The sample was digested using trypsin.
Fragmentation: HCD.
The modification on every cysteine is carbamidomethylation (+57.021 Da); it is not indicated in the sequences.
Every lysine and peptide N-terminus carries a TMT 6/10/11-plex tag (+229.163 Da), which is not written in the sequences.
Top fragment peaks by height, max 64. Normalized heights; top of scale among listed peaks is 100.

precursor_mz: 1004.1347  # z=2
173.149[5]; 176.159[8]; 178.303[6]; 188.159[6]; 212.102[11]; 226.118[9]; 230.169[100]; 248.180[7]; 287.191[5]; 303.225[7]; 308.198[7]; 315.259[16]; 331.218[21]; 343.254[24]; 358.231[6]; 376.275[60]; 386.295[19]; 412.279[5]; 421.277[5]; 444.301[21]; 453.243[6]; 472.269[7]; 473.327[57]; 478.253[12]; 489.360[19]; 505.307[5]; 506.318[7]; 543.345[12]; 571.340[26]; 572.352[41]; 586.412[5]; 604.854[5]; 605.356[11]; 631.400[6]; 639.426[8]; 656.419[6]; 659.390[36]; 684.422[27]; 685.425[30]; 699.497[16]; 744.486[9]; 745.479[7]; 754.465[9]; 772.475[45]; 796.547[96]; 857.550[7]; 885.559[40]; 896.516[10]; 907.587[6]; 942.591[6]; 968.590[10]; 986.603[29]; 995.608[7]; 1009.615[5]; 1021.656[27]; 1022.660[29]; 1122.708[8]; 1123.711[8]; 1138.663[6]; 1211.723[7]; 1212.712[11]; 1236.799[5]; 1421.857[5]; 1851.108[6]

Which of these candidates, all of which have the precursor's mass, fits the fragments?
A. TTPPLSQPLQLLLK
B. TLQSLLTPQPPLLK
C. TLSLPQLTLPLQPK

B, that is, TLQSLLTPQPPLLK. Looking at matched b and y ions, we get 3 for A, 14 for B and 4 for C.

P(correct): 0.99
Peak assignments: 226.118 -> int(PQ), 230.169 -> tag ion, 303.225 -> a1, 308.198 -> int(PPL), 331.218 -> b1, 376.275 -> y1, 421.277 -> int(PPLL), 444.301 -> b2, 489.360 -> y2, 572.352 -> b3, 631.400 -> a4, 659.390 -> b4, 699.497 -> y4, 754.465 -> b5-H2O, 772.475 -> b5, 796.547 -> y5, 885.559 -> b6, 907.587 -> y6-NH3, 968.590 -> b7-H2O, 986.603 -> b7, 995.608 -> precursor-NH3++, 1021.656 -> y7, 1022.660 -> y7 iso1, 1122.708 -> y8, 1123.711 -> y8 iso1, 1211.723 -> b9